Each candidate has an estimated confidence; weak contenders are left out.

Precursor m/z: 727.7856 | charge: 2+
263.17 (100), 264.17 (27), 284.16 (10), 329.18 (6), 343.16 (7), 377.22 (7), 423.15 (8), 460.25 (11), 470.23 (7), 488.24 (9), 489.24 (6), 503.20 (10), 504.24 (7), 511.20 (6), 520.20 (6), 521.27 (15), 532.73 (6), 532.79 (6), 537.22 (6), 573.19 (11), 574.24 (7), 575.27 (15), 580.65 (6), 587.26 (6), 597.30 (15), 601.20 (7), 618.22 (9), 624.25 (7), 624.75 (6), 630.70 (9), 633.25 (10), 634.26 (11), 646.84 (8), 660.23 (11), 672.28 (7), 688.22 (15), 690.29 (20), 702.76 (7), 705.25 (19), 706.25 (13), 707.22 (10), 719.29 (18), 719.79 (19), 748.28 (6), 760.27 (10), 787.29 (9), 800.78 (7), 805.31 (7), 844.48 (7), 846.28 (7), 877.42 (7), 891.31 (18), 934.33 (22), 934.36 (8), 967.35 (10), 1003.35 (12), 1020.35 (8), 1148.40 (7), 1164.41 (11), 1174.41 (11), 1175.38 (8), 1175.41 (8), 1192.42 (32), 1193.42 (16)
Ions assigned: y_2 263.17, b_11 1192.42, b_8 934.33, b_6 690.29, b_11 13C 1193.42, y_5 521.27, b_5 575.27, b_9-H2O 1003.35, b_11-H2O 1174.41, a_4 460.25, a_11 1164.41, y_5-H2O 503.20, y_9 967.35, b_3-H2O 284.16, y_6-NH3 633.25, b_7-H2O 787.29, b_4 488.24, y_3 377.22, b_4-H2O 470.23, b_6-H2O 672.28, b_7 805.31, y_7-NH3 748.28
Likeliest peptide: ATEWSDDESGNPF (firm)
Elemental formula: C62H83N15O26
Intensity explained: 47%
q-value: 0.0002
Protein's organism: Homo sapiens

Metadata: The sample was sourced from Homo sapiens. Sample details: material: neural retina; clinical group: healthy (no visual impairment). The protease used was chymotrypsin. Note that the instrument was timsTOF Pro 2. Fragment m/z values are accurate only to about 0.5.